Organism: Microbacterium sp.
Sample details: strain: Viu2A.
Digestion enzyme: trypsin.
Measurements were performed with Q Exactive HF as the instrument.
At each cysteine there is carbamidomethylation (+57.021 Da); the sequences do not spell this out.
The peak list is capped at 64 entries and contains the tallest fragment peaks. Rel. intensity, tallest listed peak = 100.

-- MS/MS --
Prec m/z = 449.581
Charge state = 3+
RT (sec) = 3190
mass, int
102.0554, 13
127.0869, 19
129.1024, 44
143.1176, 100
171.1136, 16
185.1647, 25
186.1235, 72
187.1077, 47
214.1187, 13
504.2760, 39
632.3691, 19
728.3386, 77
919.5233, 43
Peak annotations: y4 = 504.2760, y5 +K = 632.3691, y8 +SSI = 919.5233, b2 +NV = 214.1187, a2 = 186.1235, immonium E = 102.0554
Best candidate: NVDVSSIKELSR
Confidence: 90%
Modified residues: none
Elemental formula: C56H99N17O21
Calculated monoisotopic mass: 1345.7201 Da
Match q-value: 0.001
Stretches of unproven order: N1-V2, D3-V4, S5-I7, E9-R12